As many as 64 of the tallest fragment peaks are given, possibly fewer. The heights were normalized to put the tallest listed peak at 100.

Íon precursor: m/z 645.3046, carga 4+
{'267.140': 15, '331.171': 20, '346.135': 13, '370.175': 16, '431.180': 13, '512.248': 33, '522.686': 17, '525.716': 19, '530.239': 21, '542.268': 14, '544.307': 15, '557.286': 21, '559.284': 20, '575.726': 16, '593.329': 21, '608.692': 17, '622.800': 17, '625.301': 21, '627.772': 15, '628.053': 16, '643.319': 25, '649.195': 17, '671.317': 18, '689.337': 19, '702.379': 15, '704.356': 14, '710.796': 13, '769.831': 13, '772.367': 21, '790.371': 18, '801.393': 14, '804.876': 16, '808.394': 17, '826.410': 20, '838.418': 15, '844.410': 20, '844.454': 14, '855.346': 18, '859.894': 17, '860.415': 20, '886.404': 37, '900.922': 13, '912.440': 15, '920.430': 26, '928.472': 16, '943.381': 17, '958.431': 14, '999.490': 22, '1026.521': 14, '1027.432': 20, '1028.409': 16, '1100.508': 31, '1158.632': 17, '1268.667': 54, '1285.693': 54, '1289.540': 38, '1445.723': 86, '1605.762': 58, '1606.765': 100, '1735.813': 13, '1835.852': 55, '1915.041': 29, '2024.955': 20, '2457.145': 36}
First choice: unknown

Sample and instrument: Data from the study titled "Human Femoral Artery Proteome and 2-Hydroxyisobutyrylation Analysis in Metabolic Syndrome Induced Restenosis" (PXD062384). Organism(s): Homo sapiens. The study examines how metabolic syndrome relates to restenosis after stenting in peripheral arterial disease, profiling the proteome and lysine 2-hydroxyisobutyrylation (Khib) in human femoral artery tissue. Whole-proteome and Khib-modified peptide analyses were performed on restenotic vessels from patients with and without metabolic syndrome. Proteolysis was carried out with trypsin. The instrument used was timsTOF Pro. Charge deconvolution was applied to those fragments whose charge was readable.